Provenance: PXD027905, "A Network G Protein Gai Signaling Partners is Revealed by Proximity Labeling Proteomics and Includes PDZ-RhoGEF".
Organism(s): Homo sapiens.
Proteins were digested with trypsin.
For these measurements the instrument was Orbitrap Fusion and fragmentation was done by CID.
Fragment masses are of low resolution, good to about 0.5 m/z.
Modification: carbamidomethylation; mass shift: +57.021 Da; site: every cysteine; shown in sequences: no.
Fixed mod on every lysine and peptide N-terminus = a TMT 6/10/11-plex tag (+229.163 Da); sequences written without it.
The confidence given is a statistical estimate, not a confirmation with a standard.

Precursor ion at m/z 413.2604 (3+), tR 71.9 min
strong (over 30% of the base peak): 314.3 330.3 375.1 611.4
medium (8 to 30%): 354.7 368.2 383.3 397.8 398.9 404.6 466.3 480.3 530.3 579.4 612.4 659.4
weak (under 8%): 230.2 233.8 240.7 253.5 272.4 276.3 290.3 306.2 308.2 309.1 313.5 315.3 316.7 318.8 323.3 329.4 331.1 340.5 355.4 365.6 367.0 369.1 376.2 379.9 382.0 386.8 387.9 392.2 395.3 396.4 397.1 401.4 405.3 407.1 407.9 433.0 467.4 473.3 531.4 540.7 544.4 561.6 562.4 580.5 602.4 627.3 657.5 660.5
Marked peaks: 473.3 -> y2, 602.4 -> y3, 659.4 -> y4, 330.3 -> y4²⁺, 329.4 -> b1, 466.3 -> b2, 579.4 -> b3, 383.3 -> b5²⁺, 375.1 -> b6³⁺, 467.4 -> b2+i, 580.5 -> b3+i, 660.5 -> y4+i
Sequences that fit: {"VHIGEKP": 0.70, "VHLGEKP": 0.25}
I/L variants: identical fragment masses.
Precursor neutral mass: 1236.759 Da